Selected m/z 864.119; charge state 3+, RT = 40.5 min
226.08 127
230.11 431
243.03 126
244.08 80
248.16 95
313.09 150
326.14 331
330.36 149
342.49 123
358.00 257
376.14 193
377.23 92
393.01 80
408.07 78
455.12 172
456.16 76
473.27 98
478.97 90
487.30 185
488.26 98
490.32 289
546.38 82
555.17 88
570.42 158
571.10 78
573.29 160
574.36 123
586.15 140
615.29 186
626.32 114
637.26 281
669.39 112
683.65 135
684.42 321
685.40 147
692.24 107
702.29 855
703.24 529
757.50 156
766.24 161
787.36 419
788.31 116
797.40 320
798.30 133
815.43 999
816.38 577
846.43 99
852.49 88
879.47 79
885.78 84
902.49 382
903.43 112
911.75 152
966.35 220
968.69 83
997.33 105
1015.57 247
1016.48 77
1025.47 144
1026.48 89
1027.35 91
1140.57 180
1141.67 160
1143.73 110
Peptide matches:
#1 (+229.16)-QEQSLPIDENQLSLEM(+15.99)NK(+229.16): confident
Calculated monoisotopic mass: 2589.3362 Da | Matched intensity: 44% | Bonds covered: 13 of 17 | Precursor neutral mass: 2589.335 Da
Assignments: b5 (815.43), b4 (702.29), b5 M+1 (816.38), b5-18 (797.40), y2 (490.32), y3 (637.26), y6 (966.35), y1 (376.14), b3 (615.29), b2 (487.30), b8 (1140.57), y4 (766.24), b8 M+1 (1141.67), b7 (1025.47), b5-18 M+1 (798.30), b9-18^2 (626.32), b10^2 (692.24), y2-17 (473.27), b7 M+1 (1026.48), y5 (879.47), b5^2 (408.07)

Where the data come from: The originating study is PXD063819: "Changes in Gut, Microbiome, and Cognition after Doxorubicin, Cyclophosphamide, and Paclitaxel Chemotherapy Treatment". The material is from Mus musculus. Mice were treated with chemotherapy (doxorubicin, cyclophosphamide and paclitaxel) to relate intestinal inflammation, gut microbiome changes and cognitive changes. Proteins were quantified in one TMT multiplex combining treated and control samples, split into basic-pH super-fractions. Digestion was done with trypsin. The experiment used Orbitrap Eclipse as its mass spectrometer. The fragment scans are low resolution (about ±0.5 m/z).